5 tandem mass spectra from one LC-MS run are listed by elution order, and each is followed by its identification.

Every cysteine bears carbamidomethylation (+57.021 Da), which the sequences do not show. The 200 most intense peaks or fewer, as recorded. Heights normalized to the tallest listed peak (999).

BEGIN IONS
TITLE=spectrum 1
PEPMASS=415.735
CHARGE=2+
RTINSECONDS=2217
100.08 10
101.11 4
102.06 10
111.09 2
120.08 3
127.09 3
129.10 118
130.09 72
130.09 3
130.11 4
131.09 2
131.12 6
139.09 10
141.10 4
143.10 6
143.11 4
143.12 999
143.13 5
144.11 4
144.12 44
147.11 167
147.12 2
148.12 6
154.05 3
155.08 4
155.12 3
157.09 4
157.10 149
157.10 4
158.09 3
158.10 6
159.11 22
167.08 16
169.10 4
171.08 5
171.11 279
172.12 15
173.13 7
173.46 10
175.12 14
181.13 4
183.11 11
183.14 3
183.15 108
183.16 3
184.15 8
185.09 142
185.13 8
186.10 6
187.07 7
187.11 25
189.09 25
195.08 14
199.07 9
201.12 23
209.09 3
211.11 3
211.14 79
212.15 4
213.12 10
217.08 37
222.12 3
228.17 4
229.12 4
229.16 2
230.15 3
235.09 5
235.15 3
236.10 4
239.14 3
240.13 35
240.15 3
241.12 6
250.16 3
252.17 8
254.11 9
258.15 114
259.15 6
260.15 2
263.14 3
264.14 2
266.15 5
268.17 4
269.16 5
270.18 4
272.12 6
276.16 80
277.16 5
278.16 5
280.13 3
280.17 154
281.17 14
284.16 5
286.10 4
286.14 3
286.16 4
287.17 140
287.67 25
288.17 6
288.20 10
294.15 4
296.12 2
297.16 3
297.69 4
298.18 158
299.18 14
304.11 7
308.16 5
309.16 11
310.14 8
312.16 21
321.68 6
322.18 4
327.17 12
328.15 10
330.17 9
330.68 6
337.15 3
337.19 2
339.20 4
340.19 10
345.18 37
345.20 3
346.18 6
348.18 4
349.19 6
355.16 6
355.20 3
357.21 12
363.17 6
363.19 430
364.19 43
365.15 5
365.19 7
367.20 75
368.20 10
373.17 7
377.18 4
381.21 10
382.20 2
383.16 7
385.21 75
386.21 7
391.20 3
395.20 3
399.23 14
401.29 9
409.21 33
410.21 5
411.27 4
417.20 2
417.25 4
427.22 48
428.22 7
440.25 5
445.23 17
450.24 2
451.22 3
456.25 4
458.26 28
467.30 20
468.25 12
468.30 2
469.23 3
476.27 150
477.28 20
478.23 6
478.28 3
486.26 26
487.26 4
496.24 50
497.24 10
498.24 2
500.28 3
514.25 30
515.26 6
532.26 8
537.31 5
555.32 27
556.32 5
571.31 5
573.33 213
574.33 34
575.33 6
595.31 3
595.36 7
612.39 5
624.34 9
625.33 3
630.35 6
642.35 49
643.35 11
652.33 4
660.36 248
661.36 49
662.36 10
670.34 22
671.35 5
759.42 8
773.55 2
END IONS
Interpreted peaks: 101.11 is imm. K, 102.06 is imm. E, 129.10 is y1-H2O, 130.09 is y1-NH3, 130.11 is y1-H2O isotope, 131.09 is y1-NH3 isotope, 143.12 is a2, 144.12 is a2 isotope, 147.11 is y1, 148.12 is y1 isotope, 157.10 is int. SP-CO, 158.10 is int. SP-CO isotope, 159.11 is int. VS-CO, 167.08 is int. SP-H2O, 169.10 is int. VS-H2O, 171.11 is b2, 172.12 is b2 isotope, 173.13 is int. LS-CO, 183.11 is int. LS-H2O, 183.15 is int. PL-CO, 184.15 is int. PL-CO isotope, 185.09 is int. SP, 186.10 is int. SP isotope, 187.11 is int. VS, 189.09 is int. SE-CO, 199.07 is int. SE-H2O, 201.12 is int. LS, 211.14 is int. PL, 212.15 is int. PL isotope, 217.08 is int. SE, 230.15 is a3, 240.13 is b3-H2O, 258.15 is b3, 259.15 is b3 isotope, 260.15 is b3 2nd isotope, 266.15 is int. VSP-H2O, 276.16 is y2, 277.16 is y2 isotope, 280.17 is int. SPL-H2O, 281.17 is int. SPL-H2O isotope, 284.16 is int. VSP, 287.17 is y5++, 287.67 is y5++ isotope, 288.17 is y5++ 2nd isotope, 298.18 is int. SPL, 299.18 is int. SPL isotope, 312.16 is int. LSE-H2O, 321.68 is y6-H2O++, 322.18 is y6-H2O++ isotope, 330.17 is int. LSE, 330.68 is y6++, 337.19 is b4-H2O, 345.18 is y3-H2O, 346.18 is y3-H2O isotope, 355.20 is b4, 363.19 is y3, 364.19 is y3 isotope, 365.19 is y3 2nd isotope, 385.21 is int. SPLS, 386.21 is int. SPLS isotope, 427.22 is int. PLSE, 428.22 is int. PLSE isotope, 458.26 is y4-H2O, 476.27 is y4, 477.28 is y4 isotope, 478.28 is y4 2nd isotope, 537.31 is b6-H2O, 555.32 is b6, 556.32 is b6 isotope, 573.33 is y5, 574.33 is y5 isotope, 575.33 is y5 2nd isotope, 642.35 is y6-H2O, 643.35 is y6-H2O isotope, 660.36 is y6, 661.36 is y6 isotope, 662.36 is y6 2nd isotope, 759.42 is y7
Best hit: AVSPLSEK - secure
Modified residues: none | Chemical formula: C36H63N9O13 | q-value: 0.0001 | Organism: Fusobacterium nucleatum

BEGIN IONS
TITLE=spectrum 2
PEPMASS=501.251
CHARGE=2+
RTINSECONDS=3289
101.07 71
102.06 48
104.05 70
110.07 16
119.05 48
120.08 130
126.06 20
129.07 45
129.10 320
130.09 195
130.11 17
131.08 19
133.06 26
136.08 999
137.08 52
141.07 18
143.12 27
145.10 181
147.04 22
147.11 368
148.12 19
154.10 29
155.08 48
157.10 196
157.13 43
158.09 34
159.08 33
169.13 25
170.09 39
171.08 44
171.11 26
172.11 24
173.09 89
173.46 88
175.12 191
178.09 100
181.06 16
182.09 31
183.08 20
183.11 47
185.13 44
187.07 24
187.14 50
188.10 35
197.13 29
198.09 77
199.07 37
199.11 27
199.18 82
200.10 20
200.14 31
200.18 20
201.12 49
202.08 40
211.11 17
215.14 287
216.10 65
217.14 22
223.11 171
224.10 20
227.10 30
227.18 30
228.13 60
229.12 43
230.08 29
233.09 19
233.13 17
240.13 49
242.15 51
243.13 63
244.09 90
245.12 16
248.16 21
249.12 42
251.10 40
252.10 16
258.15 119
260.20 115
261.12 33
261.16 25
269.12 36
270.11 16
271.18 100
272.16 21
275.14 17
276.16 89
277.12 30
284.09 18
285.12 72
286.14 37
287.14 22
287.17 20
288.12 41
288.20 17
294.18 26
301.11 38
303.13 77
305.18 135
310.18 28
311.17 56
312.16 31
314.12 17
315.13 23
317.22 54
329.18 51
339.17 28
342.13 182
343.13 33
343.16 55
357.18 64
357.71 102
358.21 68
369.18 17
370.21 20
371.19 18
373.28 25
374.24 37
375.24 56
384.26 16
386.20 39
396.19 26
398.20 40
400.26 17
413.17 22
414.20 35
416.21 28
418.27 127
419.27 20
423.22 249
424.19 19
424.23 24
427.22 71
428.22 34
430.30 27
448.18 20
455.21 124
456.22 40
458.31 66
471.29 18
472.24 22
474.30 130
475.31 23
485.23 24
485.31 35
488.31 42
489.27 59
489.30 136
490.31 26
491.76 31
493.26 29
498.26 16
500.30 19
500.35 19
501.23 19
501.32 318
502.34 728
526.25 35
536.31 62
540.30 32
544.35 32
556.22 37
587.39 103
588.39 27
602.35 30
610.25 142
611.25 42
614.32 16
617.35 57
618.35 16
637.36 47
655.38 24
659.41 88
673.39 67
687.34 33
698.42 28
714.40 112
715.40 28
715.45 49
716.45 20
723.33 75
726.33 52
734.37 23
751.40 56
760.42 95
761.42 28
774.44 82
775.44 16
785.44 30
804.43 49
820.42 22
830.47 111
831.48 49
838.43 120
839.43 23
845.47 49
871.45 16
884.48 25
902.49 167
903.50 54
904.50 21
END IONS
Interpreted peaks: 102.06 is imm. E, 120.08 is imm. F, 129.10 is y1-H2O, 130.09 is y1-NH3, 130.11 is y1-H2O isotope, 136.08 is imm. Y, 137.08 is imm. Y isotope, 147.11 is y1, 148.12 is y1 isotope, 223.11 is a2, 233.09 is b2-H2O, 251.10 is b2, 258.15 is y2-H2O, 276.16 is y2, 285.12 is int. SNT-H2O, 303.13 is int. SNT, 310.18 is y5-H2O++, 311.17 is int. NTI-H2O, 329.18 is int. NTI, 416.21 is int. SNTI, 423.22 is y3, 424.23 is y3 isotope, 448.18 is b4-H2O, 536.31 is y4, 637.36 is y5, 734.37 is y6-NH3, 751.40 is y6, 820.42 is y7-H2O, 838.43 is y7, 839.43 is y7 isotope
Best hit: YSNTIFEK - secure
Modified residues: none | Chemical formula: C46H68N10O15 | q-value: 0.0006 | Organism: Fusobacterium nucleatum
Apparently also in the isolation window: VGADGIALGTK [z=2] - 157.10 is b2, 228.13 is b3, 248.16 is y2, 305.18 is y3, 343.16 is b4, 418.27 is y4, 489.30 is y5, 659.41 is y7, 774.44 is y8, 845.47 is y9, 902.49 is y10

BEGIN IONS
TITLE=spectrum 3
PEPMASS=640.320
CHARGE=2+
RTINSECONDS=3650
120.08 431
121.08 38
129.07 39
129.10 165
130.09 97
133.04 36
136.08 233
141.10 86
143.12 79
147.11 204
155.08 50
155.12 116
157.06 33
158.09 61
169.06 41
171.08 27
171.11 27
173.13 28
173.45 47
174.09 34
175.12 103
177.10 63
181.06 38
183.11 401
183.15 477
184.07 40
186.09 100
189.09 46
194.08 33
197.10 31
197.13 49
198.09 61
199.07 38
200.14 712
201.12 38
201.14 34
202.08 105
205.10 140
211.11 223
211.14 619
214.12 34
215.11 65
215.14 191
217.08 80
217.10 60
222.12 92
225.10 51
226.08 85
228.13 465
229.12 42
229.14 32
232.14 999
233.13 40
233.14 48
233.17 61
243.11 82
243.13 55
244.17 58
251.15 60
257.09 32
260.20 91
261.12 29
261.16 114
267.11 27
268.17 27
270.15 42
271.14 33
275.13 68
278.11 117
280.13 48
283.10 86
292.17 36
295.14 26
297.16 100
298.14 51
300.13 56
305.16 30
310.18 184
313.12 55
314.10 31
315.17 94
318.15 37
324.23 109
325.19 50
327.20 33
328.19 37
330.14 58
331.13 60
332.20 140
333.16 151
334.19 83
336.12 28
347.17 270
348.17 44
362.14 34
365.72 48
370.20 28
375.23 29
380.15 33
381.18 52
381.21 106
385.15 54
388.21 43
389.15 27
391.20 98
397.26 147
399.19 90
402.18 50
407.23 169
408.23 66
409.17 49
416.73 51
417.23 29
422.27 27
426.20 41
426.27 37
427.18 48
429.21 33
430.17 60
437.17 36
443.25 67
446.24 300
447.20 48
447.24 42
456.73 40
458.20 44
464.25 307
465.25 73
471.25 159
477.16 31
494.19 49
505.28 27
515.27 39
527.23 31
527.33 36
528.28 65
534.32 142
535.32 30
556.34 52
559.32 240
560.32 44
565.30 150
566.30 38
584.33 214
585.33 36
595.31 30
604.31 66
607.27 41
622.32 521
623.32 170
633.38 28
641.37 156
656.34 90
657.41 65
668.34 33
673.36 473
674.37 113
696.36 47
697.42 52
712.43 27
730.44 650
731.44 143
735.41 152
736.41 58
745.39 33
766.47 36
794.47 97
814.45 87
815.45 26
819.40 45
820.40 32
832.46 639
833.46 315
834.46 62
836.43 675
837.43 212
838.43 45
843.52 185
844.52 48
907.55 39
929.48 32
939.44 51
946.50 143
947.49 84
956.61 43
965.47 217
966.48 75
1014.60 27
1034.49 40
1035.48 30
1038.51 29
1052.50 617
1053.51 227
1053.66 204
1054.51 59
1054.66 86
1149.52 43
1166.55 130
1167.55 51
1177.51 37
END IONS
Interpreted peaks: 136.08 is imm. Y, 158.09 is y1-NH3, 175.12 is y1, 200.14 is a2, 201.14 is a2 isotope, 211.11 is b2-NH3, 215.11 is y2-NH3, 228.13 is b2, 229.14 is b2 isotope, 232.14 is y2, 233.14 is y2 isotope, 297.16 is b3-H2O, 298.14 is b3-NH3, 313.12 is int. NSE-H2O, 315.17 is b3, 327.20 is int. NLV, 328.19 is int. LVD, 330.14 is y3-NH3, 331.13 is int. NSE, 347.17 is y3, 348.17 is y3 isotope, 362.14 is int. SEY-H2O, 380.15 is int. SEY, 391.20 is int. YNL, 426.20 is b4-H2O, 427.18 is b4-NH3, 429.21 is y4-NH3, 446.24 is y4, 447.24 is y4 isotope, 494.19 is int. NSEY, 559.32 is y5, 560.32 is y5 isotope, 607.27 is b5, 656.34 is y6-NH3, 673.36 is y6, 674.37 is y6 isotope, 819.40 is y7-NH3, 820.40 is y7-NH3 isotope, 836.43 is y7, 837.43 is y7 isotope, 838.43 is y7 2nd isotope, 965.47 is y8, 966.48 is y8 isotope, 1034.49 is y9-H2O, 1035.48 is y9-NH3, 1052.50 is y9, 1053.51 is y9 isotope, 1054.51 is y9 2nd isotope, 1149.52 is y10-NH3, 1166.55 is y10, 1167.55 is y10 isotope
Best hit: LNSEYNLVDGR - secure
Modified residues: none | Chemical formula: C54H86N16O20 | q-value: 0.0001 | Organism: Fusobacterium nucleatum

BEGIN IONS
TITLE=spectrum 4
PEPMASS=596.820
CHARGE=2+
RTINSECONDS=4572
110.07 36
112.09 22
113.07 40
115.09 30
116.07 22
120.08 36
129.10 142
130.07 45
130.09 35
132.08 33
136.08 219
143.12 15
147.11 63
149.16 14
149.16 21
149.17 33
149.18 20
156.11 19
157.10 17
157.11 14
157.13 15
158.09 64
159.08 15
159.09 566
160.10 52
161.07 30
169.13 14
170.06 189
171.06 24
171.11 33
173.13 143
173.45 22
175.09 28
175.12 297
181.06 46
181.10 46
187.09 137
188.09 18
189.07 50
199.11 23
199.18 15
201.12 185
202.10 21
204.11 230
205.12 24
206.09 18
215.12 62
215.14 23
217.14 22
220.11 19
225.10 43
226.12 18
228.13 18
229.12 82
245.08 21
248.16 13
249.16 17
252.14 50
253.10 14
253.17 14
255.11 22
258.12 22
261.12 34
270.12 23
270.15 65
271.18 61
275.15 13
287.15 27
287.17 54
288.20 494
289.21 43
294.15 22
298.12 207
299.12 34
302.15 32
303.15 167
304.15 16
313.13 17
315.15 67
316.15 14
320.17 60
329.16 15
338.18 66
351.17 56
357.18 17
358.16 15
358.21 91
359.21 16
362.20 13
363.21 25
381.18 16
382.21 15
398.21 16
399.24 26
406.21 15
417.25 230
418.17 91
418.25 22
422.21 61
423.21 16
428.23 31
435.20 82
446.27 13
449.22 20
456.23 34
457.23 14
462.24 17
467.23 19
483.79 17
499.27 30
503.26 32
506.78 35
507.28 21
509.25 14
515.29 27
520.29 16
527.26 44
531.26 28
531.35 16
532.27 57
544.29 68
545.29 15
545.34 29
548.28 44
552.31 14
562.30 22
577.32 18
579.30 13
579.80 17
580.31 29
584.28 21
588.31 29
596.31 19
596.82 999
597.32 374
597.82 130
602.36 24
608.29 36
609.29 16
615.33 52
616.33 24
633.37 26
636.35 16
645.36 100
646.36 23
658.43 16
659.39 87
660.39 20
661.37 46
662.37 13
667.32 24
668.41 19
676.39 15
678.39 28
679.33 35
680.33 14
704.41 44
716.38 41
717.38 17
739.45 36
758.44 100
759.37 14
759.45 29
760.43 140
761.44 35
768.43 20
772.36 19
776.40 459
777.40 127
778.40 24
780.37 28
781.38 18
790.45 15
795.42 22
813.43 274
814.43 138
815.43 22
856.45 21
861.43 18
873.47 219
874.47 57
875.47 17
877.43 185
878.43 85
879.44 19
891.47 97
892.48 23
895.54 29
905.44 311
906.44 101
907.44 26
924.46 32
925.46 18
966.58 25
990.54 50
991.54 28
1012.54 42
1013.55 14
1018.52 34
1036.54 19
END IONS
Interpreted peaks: 112.09 is imm. R-NH3, 136.08 is imm. Y, 157.11 is y1-H2O, 158.09 is y1-NH3, 175.12 is y1, 201.12 is int. DI-CO, 229.12 is int. DI, 245.08 is int. DE, 258.12 is y4-NH3++, 271.18 is y2-NH3, 288.20 is y2, 289.21 is y2 isotope, 303.15 is b2-NH3, 304.15 is b2-NH3 isotope, 320.17 is b2, 358.16 is int. LDE, 399.24 is y3-H2O, 417.25 is y3, 418.17 is b3-NH3, 418.25 is y3 isotope, 428.23 is y7-H2O++, 435.20 is b3, 457.23 is int. DILD, 506.78 is y8-NH3++, 507.28 is y8-NH3++ isotope, 515.29 is y8++, 520.29 is a4, 531.26 is b4-NH3, 532.27 is y4, 548.28 is b4, 588.31 is precursor-NH3++, 596.82 is precursor++, 597.32 is precursor++ isotope, 597.82 is precursor++ 2nd isotope, 633.37 is a5, 645.36 is y5, 646.36 is y5 isotope, 661.37 is b5, 662.37 is b5 isotope, 758.44 is y6, 759.37 is b6-NH3, 759.45 is y6 isotope, 776.40 is b6, 777.40 is b6 isotope, 778.40 is b6 2nd isotope, 856.45 is y7-NH3, 873.47 is y7, 874.47 is y7 isotope, 875.47 is y7 2nd isotope, 905.44 is b7, 906.44 is b7 isotope, 907.44 is b7 2nd isotope, 1012.54 is y8-NH3, 1013.55 is y8-NH3 isotope, 1018.52 is b8
Best hit: YRDILDEIR - secure
Modified residues: none | Chemical formula: C52H85N15O17 | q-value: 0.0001 | Organism: Fusobacterium nucleatum

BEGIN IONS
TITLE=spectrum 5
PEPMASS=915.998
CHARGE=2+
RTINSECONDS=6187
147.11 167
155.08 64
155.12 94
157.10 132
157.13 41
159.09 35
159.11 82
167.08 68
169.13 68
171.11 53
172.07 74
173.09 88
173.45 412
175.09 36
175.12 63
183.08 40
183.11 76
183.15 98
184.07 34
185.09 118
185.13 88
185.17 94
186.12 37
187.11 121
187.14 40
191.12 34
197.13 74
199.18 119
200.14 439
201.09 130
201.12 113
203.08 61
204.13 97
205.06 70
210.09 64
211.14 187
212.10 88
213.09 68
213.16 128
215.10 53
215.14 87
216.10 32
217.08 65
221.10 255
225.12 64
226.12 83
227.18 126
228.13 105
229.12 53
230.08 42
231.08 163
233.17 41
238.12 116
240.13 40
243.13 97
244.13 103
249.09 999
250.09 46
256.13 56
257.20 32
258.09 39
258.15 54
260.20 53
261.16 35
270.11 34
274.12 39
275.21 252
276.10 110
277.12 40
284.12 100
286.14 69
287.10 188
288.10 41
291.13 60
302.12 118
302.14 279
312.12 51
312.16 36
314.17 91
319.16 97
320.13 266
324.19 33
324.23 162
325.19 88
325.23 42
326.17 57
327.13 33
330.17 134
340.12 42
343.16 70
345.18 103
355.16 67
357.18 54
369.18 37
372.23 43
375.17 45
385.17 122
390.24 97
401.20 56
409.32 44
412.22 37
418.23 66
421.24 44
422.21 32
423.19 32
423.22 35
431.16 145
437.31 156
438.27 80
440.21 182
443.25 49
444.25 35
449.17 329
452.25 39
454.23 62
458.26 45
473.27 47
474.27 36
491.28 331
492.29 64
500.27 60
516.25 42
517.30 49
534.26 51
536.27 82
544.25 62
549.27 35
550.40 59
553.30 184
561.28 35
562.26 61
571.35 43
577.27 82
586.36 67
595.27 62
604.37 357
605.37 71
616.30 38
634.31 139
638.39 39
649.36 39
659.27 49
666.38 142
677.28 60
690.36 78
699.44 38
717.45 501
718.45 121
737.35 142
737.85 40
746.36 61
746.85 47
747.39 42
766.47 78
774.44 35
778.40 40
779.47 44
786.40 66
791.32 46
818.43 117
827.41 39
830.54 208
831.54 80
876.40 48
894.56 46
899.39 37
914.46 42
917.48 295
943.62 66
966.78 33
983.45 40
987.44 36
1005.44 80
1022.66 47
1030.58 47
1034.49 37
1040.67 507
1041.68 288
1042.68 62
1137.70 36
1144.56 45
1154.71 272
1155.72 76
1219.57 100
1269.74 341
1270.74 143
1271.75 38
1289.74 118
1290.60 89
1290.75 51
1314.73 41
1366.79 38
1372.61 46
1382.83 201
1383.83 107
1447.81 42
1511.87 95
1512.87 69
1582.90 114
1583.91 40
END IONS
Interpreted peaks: 147.11 is y1, 155.08 is int. TA-H2O, 173.09 is int. TA, 183.08 is int. AE-H2O, 183.15 is int. PL-CO, 185.09 is b2-CH4SO, 187.14 is int. LT-CO, 197.13 is int. LT-H2O, 199.18 is int. LI-CO, 201.09 is int. AE, 201.12 is int. LD-CO, 211.14 is int. PL, 212.10 is int. NP, 215.14 is int. LT, 217.08 is int. TD, 221.10 is a2, 225.12 is int. EL-H2O, 227.18 is int. LI, 229.12 is int. LD, 230.08 is int. DN, 231.08 is b2-H2O, 243.13 is int. EL, 244.13 is int. DK, 249.09 is b2, 250.09 is b2 isotope, 256.13 is b3-CH4SO, 257.20 is y2-H2O, 275.21 is y2, 284.12 is int. TAE-H2O, 302.12 is b3-H2O, 302.14 is int. TAE, 312.16 is int. LTD-H2O, 314.17 is int. AEL, 320.13 is b3, 324.23 is int. PLI, 325.19 is int. NPL, 325.23 is int. PLI isotope, 327.13 is int. DNP, 330.17 is int. LTD, 343.16 is int. LDN, 345.18 is int. TDK, 372.23 is y3-H2O, 385.17 is b4-CH4SO, 390.24 is y3, 431.16 is b4-H2O, 437.31 is int. PLIL, 438.27 is int. NPLI, 440.21 is int. LDNP, 443.25 is int. LLTD, 449.17 is b4, 458.26 is int. LTDK, 473.27 is y4-H2O, 491.28 is y4, 492.29 is y4 isotope, 534.26 is a5, 544.25 is b5-H2O, 550.40 is int. PLILL, 562.26 is b5, 586.36 is y5-H2O, 604.37 is y5, 605.37 is y5 isotope, 659.27 is b6-H2O, 677.28 is b6, 699.44 is y6-H2O, 717.45 is y6, 718.45 is y6 isotope, 791.32 is b7, 830.54 is y7, 831.54 is y7 isotope, 943.62 is y8, 983.45 is b9-H2O, 1022.66 is y9-H2O, 1040.67 is y9, 1041.68 is y9 isotope, 1042.68 is y9 2nd isotope, 1154.71 is y10, 1155.72 is y10 isotope, 1269.74 is y11, 1270.74 is y11 isotope, 1271.75 is y11 2nd isotope, 1382.83 is y12, 1383.83 is y12 isotope, 1511.87 is y13, 1512.87 is y13 isotope, 1582.90 is y14, 1583.91 is y14 isotope
Best hit: M(ox)TAELDNPLILLTDKK - secure
Modified residues: oxidation on M1 | Chemical formula: C80H139N19O27S | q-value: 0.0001 | Organism: Fusobacterium nucleatum

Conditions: The biological source of the sample is Fusobacterium nucleatum subsp. nucleatum ATCC 23726. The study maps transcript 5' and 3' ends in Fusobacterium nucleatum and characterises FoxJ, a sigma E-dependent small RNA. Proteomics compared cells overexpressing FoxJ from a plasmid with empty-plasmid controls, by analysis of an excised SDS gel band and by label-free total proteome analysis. Conditions of this sample: strain: ATCC 23726; material: cells; genome: NZ_CP028109.1. Proteolysis: trypsin. Acquisition: HCD on Orbitrap Fusion.